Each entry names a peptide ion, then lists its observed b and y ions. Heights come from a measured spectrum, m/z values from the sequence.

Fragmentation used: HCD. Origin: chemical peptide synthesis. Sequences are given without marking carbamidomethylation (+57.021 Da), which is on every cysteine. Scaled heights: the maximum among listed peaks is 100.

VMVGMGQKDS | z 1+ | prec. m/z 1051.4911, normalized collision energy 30
231.116/36 b2|330.185/7 b3|349.172/66 y3|387.206/34 b4
477.230/18 y4|518.247/16 b5|534.252/64 y5|575.268/7 b6
665.292/30 y6|703.327/23 b7|722.314/100 y7|821.382/60 y8
831.422/9 b8|946.448/61 b9|952.423/18 y9

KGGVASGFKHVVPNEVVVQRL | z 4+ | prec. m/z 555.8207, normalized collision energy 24
132.102/6 y1|258.169/6 y4^2+|288.203/3 y2|307.703/9 y5^2+
342.214/1 b4|357.237/5 y6^2+|389.893/1 b12^3+|413.251/2 b5
416.262/23 y3|460.258/5 b14^3+|485.267/3 b10^2+|500.283/1 b6
503.272/64 b15^3+|515.330/62 y4|527.306/47 y9^2+|534.801/12 b11^2+
536.295/33 b16^3+|555.326/73 y14^3+|557.304/1 b7|569.318/7 b17^3+
584.335/76 b12^2+|602.340/1 b18^3+|603.344/1 y16^3+|614.398/100 y5
632.862/1 b13^2+|689.883/9 b14^2+|697.060/2 b20^3+|698.060/1 y20^3+
713.467/14 y6|754.404/76 b15^2+|803.939/30 b16^2+|842.509/3 y7
853.473/7 b17^2+|956.552/2 y8|1053.605/1 y9|1167.663/2 b12

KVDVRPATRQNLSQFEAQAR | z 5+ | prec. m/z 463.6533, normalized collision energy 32
175.119/26 y1|187.611/1 y3^2+|223.130/3 y4^2+|228.171/1 b2
246.156/21 y2|299.687/1 b5^2+|343.198/8 b3|361.185/2 y6^2+
374.215/36 y3|384.560/1 b10^3+|422.574/10 b11^3+|445.252/100 y4
460.269/9 b12^3+|489.279/33 b13^3+|531.966/30 b14^3+|574.294/27 y5
580.988/2 b15^3+|633.357/3 b11^2+|689.899/3 b12^2+|721.363/4 y6
733.415/21 b13^2+|797.445/23 b14^2+|870.979/2 b15^2+

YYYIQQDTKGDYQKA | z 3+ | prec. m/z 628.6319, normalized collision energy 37
218.150/75 y2|327.134/100 b2|405.211/14 y7^2+|490.197/17 b3
509.272/19 y4|624.299/12 y5|641.307/10 y11^2+|681.320/23 y6
697.849/6 y12^2+|809.415/12 y7|910.463/24 y8|1025.490/25 y9
1153.548/13 y10|1281.607/11 y11

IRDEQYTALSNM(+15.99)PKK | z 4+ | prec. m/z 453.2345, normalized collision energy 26
147.113/26 y1|257.635/4 b4^2+|270.192/6 b2|275.208/3 y2
321.664/25 b5^2+|335.851/6 y9^3+|360.689/30 y6^2+|372.261/19 y3
385.219/15 b3|390.206/8 y10^3+|403.196/6 b6^2+|417.231/65 y7^2+
452.750/85 y8^2+|503.273/50 y9^2+|514.262/35 b4|519.296/6 y4
545.780/5 b9^2+|584.805/10 y10^2+|633.339/14 y5|642.321/100 b5
646.318/5 b11^2+|720.371/51 y6|805.384/22 b6|833.455/14 y7
904.492/6 y8

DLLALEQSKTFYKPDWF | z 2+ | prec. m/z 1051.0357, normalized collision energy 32
166.086/4 y1|229.118/75 b2|342.202/100 b3|352.166/40 y2
413.239/100 b4|467.193/6 y3|526.324/23 b5|564.245/89 y4
655.366/11 b6|692.340/36 y5|783.425/8 b7|817.943/4 b14^2+
844.920/12 y13^2+|855.404/10 y6|870.457/10 b8|875.457/9 b15^2+
880.438/13 y14^2+|936.980/7 y15^2+|968.496/5 b16^2+|993.522/4 y16^2+
1002.472/9 y7|1099.599/14 b10|1103.520/11 y8|1231.615/5 y9
1246.668/6 b11|1318.647/8 y10|1409.731/8 b12|1537.826/5 b13

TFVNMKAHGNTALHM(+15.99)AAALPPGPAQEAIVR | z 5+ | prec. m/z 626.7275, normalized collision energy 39
175.119/100 y1|249.123/64 b2|274.187/26 y2|294.179/8 y5^2+
348.192/15 b3|387.271/17 y3|442.253/26 y8^2+|458.309/69 y4
462.235/9 b4|508.258/14 b14^3+|519.291/17 y10^2+|557.269/36 b15^3+
567.817/14 y11^2+|580.948/35 b16^3+|587.351/52 y5|593.275/11 b5
604.628/41 b17^3+|628.307/26 b18^3+|693.353/11 b13^2+|715.410/80 y6
734.388/8 y22^3+|761.883/19 b14^2+|786.447/53 y7|835.401/11 b15^2+
870.919/12 b16^2+|883.500/33 y8|906.438/29 b17^2+|940.521/29 y9
941.956/36 b18^2+|998.498/10 b19^2+|1037.574/29 y10

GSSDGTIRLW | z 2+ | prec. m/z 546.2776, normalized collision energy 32
145.061/21 b2|205.097/29 y1|232.093/2 b3|318.181/9 y2
347.120/4 b4|474.282/29 y3|587.366/47 y4|688.414/30 y5
745.436/100 y6|774.374/15 b8|860.462/54 y7|887.458/15 b9
947.495/34 y8

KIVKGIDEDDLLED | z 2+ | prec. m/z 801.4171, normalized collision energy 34
134.045/95 y1|242.186/25 b2|263.087/25 y2|341.255/51 b3
376.171/7 y3|469.350/36 b4|499.779/22 b9^2+|526.371/15 b5
557.293/100 b10^2+|613.835/14 b11^2+|639.455/35 b6|754.482/24 b7

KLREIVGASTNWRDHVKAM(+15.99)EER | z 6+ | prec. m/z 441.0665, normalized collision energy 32
175.119/75 y1|264.169/18 b4^2+|290.623/3 y4^2+|304.162/100 y2
320.711/36 b5^2+|326.142/3 y5^2+|339.171/10 y8^3+|370.245/21 b6^2+
390.189/74 y6^2+|398.756/62 b7^2+|429.547/33 y10^3+|433.204/40 y3
434.274/67 b8^2+|439.724/42 y7^2+|477.790/18 b9^2+|491.574/70 y11^3+
508.253/93 y8^2+|527.330/12 b4|529.588/72 y12^3+|563.271/42 y13^3+
580.240/19 y4|592.281/39 y14^3+|615.960/5 y15^3+|634.967/21 y16^3+
640.414/18 b5|651.277/66 y5|736.857/6 y11^2+|779.372/26 y6
793.878/7 y12^2+|796.504/14 b7|867.541/7 b8|878.440/6 y7

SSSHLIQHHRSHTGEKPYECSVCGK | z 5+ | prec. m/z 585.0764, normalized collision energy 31
147.113/17 y1|175.071/24 b2|204.134/21 y2|364.165/19 y3
463.233/10 y4|512.246/14 b5|550.265/86 y5|677.976/46 y17^3+
710.296/38 y6|723.662/20 y18^3+|757.834/16 y13^2+|766.348/17 y19^3+
783.388/100 b14^2+|804.043/17 y20^3+|839.339/21 y7|1099.455/25 y9

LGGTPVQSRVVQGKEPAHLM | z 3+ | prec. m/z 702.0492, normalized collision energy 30
150.058/2 y1|171.113/14 b2|228.134/15 b3|263.142/6 y2
329.182/20 b4|400.201/6 y3|498.285/2 b10^2+|568.291/13 y5
726.393/7 y13^2+|768.928/2 b15^2+|790.422/11 y14^2+|839.956/9 y15^2+
882.450/6 y8|888.483/100 y16^2+|921.503/13 b18^2+|939.007/2 y17^2+
967.517/13 y18^2+|996.028/27 y19^2+|1010.509/3 y9

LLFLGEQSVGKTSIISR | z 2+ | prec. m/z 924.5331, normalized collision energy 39
175.119/32 y1|227.175/100 b2|262.151/12 y2|374.244/17 b3
375.235/9 y3|431.261/5 y8^2+|488.319/4 y4|575.351/12 y5
676.399/19 y6|737.915/4 y14^2+|804.494/9 y7|861.515/54 y8
960.584/22 y9|1047.616/31 y10|1175.674/20 y11|1304.717/11 y12
1361.738/46 y13|1474.822/13 y14|1621.891/8 y15